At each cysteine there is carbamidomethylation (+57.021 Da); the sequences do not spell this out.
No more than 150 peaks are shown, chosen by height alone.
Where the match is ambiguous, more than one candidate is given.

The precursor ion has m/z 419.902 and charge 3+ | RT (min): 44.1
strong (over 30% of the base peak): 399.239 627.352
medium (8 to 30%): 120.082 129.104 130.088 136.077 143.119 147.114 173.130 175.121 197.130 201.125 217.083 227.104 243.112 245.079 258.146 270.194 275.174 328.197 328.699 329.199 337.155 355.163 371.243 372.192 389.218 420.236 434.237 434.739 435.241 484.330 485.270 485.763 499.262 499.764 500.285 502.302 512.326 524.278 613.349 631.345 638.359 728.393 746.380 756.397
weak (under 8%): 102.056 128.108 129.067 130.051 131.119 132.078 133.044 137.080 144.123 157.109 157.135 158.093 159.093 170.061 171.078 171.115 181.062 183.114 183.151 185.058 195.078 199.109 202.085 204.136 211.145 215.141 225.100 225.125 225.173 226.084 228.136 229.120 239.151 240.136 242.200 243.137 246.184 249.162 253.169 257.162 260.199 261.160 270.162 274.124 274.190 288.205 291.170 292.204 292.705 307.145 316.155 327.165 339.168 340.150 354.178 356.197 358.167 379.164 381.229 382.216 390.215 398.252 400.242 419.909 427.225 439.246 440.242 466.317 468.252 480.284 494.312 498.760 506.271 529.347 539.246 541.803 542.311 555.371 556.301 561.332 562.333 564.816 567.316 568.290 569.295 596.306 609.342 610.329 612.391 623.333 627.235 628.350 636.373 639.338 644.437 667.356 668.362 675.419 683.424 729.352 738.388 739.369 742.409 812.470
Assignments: 147.114 [y1 +K], 275.174 [y2 +Q], 389.218 [y3 +N], 502.302 [y4 +L], 631.345 [y5 +E], 746.380 [y6 +D], 270.194 [b2 +RL], 399.239 [b3 +E], 512.326 [b4 +I], 627.352 [b5 +D], 756.397 [b6 +E], 556.301 [b9^2 +LNQ], 129.104 [y1-H2O], 130.088 [y1-NH3], 257.162 [y2-H2O], 258.146 [y2-NH3], 372.192 [y3-NH3], 729.352 [y6-NH3], 253.169 [b2-NH3], 381.229 [b3-H2O], 382.216 [b3-NH3], 494.312 [b4-H2O], 609.342 [b5-H2O], 610.329 [b5-NH3], 738.388 [b6-H2O], 739.369 [b6-NH3], 242.200 [a2], 371.243 [a3], 484.330 [a4], 201.125 [int(ID-CO)], 215.141 [int(LE-CO)], 217.083 [int(DE-CO)], 225.125 [int(LE-H2O)], 228.136 [int(LN)], 229.120 [int(ID)], 243.112 [int(NQ)], 243.137 [int(LE)], 245.079 [int(DE)], 340.150 [int(EID-H2O)], 356.197 [int(LNQ)], 358.167 [int(EID)], 102.056 [imm(E)], 400.242 [b3+i], 628.350 [b5+i]
Hits: {"RLEIDELNQK": "very high"}
Elemental formula: C53H92N16O19
Theoretical neutral mass: 1256.6725 Da
Intensity explained: 47%
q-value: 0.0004

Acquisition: The enzyme used for digestion was trypsin. MS instrument: Orbitrap Fusion Lumos | fragmentation: HCD.